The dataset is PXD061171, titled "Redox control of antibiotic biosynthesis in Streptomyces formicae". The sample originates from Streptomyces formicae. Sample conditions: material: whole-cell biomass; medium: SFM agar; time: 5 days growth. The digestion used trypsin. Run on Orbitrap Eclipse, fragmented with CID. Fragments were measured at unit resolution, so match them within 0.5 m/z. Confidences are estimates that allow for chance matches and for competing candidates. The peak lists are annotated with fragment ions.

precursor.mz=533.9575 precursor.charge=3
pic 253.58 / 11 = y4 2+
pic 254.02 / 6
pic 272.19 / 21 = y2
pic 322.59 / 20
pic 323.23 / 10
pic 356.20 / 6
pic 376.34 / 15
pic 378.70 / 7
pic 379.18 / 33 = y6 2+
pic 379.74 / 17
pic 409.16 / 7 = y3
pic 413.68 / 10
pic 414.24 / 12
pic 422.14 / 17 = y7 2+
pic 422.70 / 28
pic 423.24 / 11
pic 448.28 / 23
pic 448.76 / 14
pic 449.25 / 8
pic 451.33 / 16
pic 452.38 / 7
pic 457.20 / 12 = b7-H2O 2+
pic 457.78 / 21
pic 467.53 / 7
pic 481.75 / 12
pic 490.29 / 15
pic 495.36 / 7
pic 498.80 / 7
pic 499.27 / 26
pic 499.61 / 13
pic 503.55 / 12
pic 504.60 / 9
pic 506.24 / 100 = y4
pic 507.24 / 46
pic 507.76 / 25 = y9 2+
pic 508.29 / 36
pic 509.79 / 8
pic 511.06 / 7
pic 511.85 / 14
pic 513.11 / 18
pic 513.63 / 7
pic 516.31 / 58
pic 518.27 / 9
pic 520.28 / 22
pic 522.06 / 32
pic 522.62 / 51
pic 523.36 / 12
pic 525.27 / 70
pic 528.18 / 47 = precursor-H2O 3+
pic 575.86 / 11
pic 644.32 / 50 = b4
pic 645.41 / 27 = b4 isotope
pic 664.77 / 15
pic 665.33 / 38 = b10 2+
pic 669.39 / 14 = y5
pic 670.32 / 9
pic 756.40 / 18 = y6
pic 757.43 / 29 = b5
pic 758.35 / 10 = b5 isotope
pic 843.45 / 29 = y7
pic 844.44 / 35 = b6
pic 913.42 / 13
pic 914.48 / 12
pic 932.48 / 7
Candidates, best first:
  [TMTpro]-APNGLSSYPHPR - 99%
PTMs: a TMTpro tag on the N-terminus
Theoretical neutral mass: 1598.8490 Da
Matched intensity: 40%
Cleavages seen: 8 of 11
Protein's organism: Streptomyces formicae
Residues whose order the peaks leave open: A1-N3, P11-R12